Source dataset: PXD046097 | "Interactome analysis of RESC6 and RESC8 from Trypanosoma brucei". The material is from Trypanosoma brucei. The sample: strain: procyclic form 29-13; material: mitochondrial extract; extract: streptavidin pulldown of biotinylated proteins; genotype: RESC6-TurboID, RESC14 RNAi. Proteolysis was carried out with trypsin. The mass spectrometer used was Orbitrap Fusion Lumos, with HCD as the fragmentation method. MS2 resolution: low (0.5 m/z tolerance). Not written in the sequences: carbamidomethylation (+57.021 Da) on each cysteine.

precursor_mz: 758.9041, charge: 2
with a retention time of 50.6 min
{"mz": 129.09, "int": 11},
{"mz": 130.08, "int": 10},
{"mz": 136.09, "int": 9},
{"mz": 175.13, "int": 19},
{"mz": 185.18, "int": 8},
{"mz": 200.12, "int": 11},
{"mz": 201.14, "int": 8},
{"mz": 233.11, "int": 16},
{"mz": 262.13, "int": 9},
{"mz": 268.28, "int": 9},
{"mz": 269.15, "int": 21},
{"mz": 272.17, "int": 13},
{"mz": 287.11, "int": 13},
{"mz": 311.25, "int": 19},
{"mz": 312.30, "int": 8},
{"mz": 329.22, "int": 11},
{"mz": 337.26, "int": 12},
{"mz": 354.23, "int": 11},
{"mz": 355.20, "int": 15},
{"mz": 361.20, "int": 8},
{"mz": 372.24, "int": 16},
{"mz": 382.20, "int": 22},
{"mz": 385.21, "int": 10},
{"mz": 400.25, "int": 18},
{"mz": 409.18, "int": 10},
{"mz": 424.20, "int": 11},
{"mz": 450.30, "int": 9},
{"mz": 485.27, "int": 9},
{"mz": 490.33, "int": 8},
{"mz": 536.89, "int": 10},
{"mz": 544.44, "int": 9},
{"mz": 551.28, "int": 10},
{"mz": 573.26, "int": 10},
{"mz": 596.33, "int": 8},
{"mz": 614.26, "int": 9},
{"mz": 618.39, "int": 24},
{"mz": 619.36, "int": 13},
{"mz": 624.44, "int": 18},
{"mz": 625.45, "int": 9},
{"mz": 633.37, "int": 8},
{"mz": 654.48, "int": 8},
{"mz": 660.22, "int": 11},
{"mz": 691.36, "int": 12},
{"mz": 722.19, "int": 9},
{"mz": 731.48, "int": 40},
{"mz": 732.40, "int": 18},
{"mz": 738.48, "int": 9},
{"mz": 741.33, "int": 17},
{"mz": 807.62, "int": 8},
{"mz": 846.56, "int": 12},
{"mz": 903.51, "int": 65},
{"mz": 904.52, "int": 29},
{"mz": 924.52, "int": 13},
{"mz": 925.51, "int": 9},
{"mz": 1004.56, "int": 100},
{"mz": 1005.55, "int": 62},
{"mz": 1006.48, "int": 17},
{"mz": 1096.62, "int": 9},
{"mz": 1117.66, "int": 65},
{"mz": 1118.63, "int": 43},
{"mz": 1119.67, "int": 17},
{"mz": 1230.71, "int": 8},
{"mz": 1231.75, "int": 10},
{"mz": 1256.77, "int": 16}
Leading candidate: AGASLLTGDIGAEVSR, very strong, 99%
Formula: C63H109N19O24 | Calculated monoisotopic mass: 1515.7893 Da | Cleavages seen: 13 of 15 | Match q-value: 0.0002 | Protein match: Transmembrane protein (Tb03.48K5.720, Q582P1) | Location: 104-119 | Protein's organism: Trypanosoma brucei | Stretches of unproven order: A1-G2, G11-A12
Identified fragments:
{"mz": 129.09, "int": 11} = b2,
{"mz": 130.08, "int": 10} = ?,
{"mz": 136.09, "int": 9} = ?,
{"mz": 175.13, "int": 19} = y1,
{"mz": 185.18, "int": 8} = ?,
{"mz": 200.12, "int": 11} = b3,
{"mz": 201.14, "int": 8} = ?,
{"mz": 233.11, "int": 16} = ?,
{"mz": 262.13, "int": 9} = y2,
{"mz": 268.28, "int": 9} = ?,
{"mz": 269.15, "int": 21} = b4-H2O,
{"mz": 272.17, "int": 13} = ?,
{"mz": 287.11, "int": 13} = b4,
{"mz": 311.25, "int": 19} = ?,
{"mz": 312.30, "int": 8} = ?,
{"mz": 329.22, "int": 11} = ?,
{"mz": 337.26, "int": 12} = ?,
{"mz": 354.23, "int": 11} = ?,
{"mz": 355.20, "int": 15} = ?,
{"mz": 361.20, "int": 8} = y3,
{"mz": 372.24, "int": 16} = a5,
{"mz": 382.20, "int": 22} = b5-H2O,
{"mz": 385.21, "int": 10} = ?,
{"mz": 400.25, "int": 18} = b5,
{"mz": 409.18, "int": 10} = ?,
{"mz": 424.20, "int": 11} = ?,
{"mz": 450.30, "int": 9} = ?,
{"mz": 485.27, "int": 9} = a6,
{"mz": 490.33, "int": 8} = y4,
{"mz": 536.89, "int": 10} = ?,
{"mz": 544.44, "int": 9} = ?,
{"mz": 551.28, "int": 10} = ?,
{"mz": 573.26, "int": 10} = ?,
{"mz": 596.33, "int": 8} = b7-H2O,
{"mz": 614.26, "int": 9} = b7,
{"mz": 618.39, "int": 24} = y6,
{"mz": 619.36, "int": 13} = ?,
{"mz": 624.44, "int": 18} = ?,
{"mz": 625.45, "int": 9} = ?,
{"mz": 633.37, "int": 8} = ?,
{"mz": 654.48, "int": 8} = ?,
{"mz": 660.22, "int": 11} = ?,
{"mz": 691.36, "int": 12} = ?,
{"mz": 722.19, "int": 9} = ?,
{"mz": 731.48, "int": 40} = y7,
{"mz": 732.40, "int": 18} = y7 iso1,
{"mz": 738.48, "int": 9} = ?,
{"mz": 741.33, "int": 17} = ?,
{"mz": 807.62, "int": 8} = ?,
{"mz": 846.56, "int": 12} = y8,
{"mz": 903.51, "int": 65} = y9,
{"mz": 904.52, "int": 29} = y9 iso1,
{"mz": 924.52, "int": 13} = ?,
{"mz": 925.51, "int": 9} = ?,
{"mz": 1004.56, "int": 100} = y10,
{"mz": 1005.55, "int": 62} = y10 iso1,
{"mz": 1006.48, "int": 17} = ?,
{"mz": 1096.62, "int": 9} = ?,
{"mz": 1117.66, "int": 65} = y11,
{"mz": 1118.63, "int": 43} = y11 iso1,
{"mz": 1119.67, "int": 17} = ?,
{"mz": 1230.71, "int": 8} = y12,
{"mz": 1231.75, "int": 10} = ?,
{"mz": 1256.77, "int": 16} = ?